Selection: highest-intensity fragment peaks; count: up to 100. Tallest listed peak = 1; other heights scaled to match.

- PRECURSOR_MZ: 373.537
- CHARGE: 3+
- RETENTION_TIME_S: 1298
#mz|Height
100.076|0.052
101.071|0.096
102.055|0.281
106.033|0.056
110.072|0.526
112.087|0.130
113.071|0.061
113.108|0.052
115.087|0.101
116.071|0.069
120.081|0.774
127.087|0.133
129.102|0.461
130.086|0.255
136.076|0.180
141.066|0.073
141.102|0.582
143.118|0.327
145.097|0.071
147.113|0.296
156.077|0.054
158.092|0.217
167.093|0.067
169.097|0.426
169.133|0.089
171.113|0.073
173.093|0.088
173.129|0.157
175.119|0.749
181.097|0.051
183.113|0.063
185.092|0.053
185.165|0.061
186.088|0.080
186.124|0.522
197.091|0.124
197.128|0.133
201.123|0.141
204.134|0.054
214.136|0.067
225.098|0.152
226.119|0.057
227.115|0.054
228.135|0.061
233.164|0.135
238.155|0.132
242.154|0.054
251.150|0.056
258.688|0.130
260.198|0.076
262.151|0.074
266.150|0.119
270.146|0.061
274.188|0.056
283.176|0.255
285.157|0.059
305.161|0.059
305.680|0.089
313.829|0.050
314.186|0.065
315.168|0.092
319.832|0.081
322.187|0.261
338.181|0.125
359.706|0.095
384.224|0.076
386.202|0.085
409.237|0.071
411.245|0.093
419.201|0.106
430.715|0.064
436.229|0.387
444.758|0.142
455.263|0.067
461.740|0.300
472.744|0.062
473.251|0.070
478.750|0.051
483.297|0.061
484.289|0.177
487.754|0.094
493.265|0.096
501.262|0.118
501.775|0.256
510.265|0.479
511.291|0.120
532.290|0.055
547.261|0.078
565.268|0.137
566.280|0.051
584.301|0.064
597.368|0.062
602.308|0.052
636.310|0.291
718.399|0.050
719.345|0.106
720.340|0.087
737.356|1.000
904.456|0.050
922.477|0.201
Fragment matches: y6 737.356, imm. F 120.081, y1 175.119, y8 2+ 510.265, y3 436.229, y7 2+ 461.740, y5 636.310, imm. E 102.055, y2 322.187, y1-NH3 158.092, y7 922.477, y4 565.268, b2 197.128, imm. R-NH3 112.087, y8-H2O 2+ 501.262, y3-NH3 419.201, y6-H2O 719.345, a2 169.133, y6-NH3 720.340, y4-H2O 547.261, int PK[Carbamidomethyl]T 384.224, int PK[Carbamidomethyl]TA 455.263, int PK[Carbamidomethyl]TAE 584.301, b3-NH3 2+ 183.113, b8 2+ 472.744, b4 483.297, y2-NH3 305.161, b4 2+ 242.154, y7-H2O 904.456
What it could be: {"VPK[Carbamidomethyl]TAENFR": "90%"}
Theoretical neutral mass: 1117.5880 Da
Intensity explained: 42%
Bond coverage: 8 of 8
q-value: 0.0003
Precursor neutral mass: 1117.589 Da
Order taken from the database: none

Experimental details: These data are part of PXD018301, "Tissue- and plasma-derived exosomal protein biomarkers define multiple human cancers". Species listed for the study: Homo sapiens and Mus musculus. Experimental condition: strain: 4T1 (breast cancer cell line); material: exosomes from cell culture supernatant; extract: sequential ultracentrifugation, tryptic digest. Digested with trypsin. Fragmentation used: HCD.